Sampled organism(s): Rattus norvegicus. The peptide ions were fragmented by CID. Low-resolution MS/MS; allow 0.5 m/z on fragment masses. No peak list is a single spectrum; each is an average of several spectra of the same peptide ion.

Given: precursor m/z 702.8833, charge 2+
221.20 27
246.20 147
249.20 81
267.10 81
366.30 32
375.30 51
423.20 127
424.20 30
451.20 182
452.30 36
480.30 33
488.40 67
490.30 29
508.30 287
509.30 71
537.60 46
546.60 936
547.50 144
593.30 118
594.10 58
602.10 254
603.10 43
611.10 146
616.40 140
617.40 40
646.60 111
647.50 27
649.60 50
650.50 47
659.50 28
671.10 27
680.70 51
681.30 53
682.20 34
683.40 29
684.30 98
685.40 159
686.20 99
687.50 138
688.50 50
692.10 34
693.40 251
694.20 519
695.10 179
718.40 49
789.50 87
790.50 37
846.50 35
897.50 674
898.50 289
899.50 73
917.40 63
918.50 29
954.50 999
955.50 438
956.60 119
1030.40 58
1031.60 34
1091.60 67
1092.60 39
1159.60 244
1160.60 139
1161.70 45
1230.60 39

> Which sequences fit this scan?
LAEHGPLAQIEAR
Probability correct: 99%

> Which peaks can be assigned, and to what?
y2 at 246.20 | y3 at 375.30 | a4 at 423.20 | b4 at 451.20 | b4 M+1 at 452.30 | a5 at 480.30 | y4 at 488.40 | b5-H2O at 490.30 | b5 at 508.30 | b5 M+1 at 509.30 | y10++ at 546.60 | y11++ at 611.10 | y5 at 616.40 | y5 M+1 at 617.40 | y12++ at 646.60 | y6 at 687.50 | y6 M+1 at 688.50 | prec-H2O++ at 694.20 | b7 at 718.40 | b8 at 789.50 | b8 M+1 at 790.50 | y8 at 897.50 | y8 M+1 at 898.50 | b9 at 917.40 | b9 M+1 at 918.50 | y9 at 954.50 | y9 M+1 at 955.50 | y10 at 1091.60 | y10 M+1 at 1092.60 | b11 at 1159.60 | b11 M+1 at 1160.60 | b12 at 1230.60

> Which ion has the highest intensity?
The ion y9 gives the peak at m/z 954.50; it corresponds to the last 9 residues (GPLAQIEAR), charge 1+.

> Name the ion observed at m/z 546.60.
The peak at m/z 546.60 comes from y10++, that is, the last 10 residues (HGPLAQIEAR), charge 2+.

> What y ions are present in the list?
y2, y3, y4, y5, y6, y8, y9, y10, y11 and y12.

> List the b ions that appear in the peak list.
b4, b5, b7, b8, b9, b11 and b12.